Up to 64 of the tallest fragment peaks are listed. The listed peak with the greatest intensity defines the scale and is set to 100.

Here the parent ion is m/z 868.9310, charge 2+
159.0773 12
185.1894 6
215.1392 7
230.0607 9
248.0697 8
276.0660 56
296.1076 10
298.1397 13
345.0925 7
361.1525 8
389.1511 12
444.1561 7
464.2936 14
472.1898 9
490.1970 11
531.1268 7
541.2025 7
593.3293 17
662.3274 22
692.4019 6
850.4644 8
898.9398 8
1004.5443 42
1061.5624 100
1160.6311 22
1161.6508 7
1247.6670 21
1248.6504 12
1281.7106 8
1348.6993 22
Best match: N(deam)C(cam)ITSVGPGSAVEFGLK
Confidence in the match: 99%
Other possibilities: nothing close
Modifications: deamidation on N1 and carbamidomethylation on C2 | Elemental formula: C75H121N19O26S | Precursor error: +1.4 ppm | Explained intensity: 76% | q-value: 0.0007 | Residues whose order the peaks leave open: N1-C2, P8-G9, S10-A11, F14-K17
Annotated peaks:
y4: 464.2936
y5: 593.3293
y6: 692.4019
y8: 850.4644
y10: 1004.5443
y11: 1061.5624
y12: 1160.6311
y13: 1247.6670
y14: 1348.6993
b2: 276.0660
b3: 389.1511
b4: 490.1970
b4-H2O: 472.1898
a2: 248.0697
a3: 361.1525
int SA: 159.0773
int IT: 215.1392

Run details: The sample: organism: Plasmodium falciparum; strain: NF54; extract: streptavidin pull-down of biotinylated proteins; method: nanoLC-MS/MS Orbitrap Exploris 480 DDA positive mode. Enzyme used for proteolysis: trypsin. Fragmentation = HCD.